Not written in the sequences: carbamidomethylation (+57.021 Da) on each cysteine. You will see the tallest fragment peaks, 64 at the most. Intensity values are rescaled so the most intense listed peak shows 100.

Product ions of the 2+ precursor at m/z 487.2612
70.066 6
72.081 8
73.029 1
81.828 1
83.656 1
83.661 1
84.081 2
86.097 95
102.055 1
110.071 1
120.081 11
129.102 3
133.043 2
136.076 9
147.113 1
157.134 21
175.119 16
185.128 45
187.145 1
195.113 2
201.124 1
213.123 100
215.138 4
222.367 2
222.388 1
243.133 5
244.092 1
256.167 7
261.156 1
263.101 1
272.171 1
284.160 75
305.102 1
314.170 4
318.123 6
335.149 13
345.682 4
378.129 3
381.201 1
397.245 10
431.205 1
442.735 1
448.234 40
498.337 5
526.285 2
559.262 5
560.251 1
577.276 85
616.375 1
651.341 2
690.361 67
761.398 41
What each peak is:
213.123,b2
86.097,L/I immonium
577.276,y4
284.160,b3
690.361,y5
185.128,a2
761.398,y6
448.234,y3
175.119,y1
335.149,y2
397.245,b4
256.167,a3
318.123,y2-17
559.262,y4-18
243.133,internal LE
345.682,y5^2
215.138,internal LE-28
314.170,internal ALE
133.043,C(cam) immonium
195.113,b2-18
526.285,b5
102.055,E immonium
560.251,y4-17
431.205,y3-17
381.201,y6^2
Ranked matches:
* [Formyl]-AIALELCR, fairly high
Mass error: +1.6 ppm
Matched intensity: 88%
Backbone bonds with an ion: 6 of 7
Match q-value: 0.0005
Neutral mass: 972.508 Da

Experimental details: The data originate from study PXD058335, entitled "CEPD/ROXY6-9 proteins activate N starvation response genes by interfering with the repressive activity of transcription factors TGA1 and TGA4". The sample comes from Arabidopsis thaliana. Recorded for this sample: strain: Col-0; material: root; treatment: biotin 150 µM, 1 h; extract: streptavidin pull-down of biotinylated proteins. Enzymatic digestion was performed using trypsin. Instrument = Q Exactive HF. Fragment peaks have been charge-reduced to 1+ wherever their charge could be determined.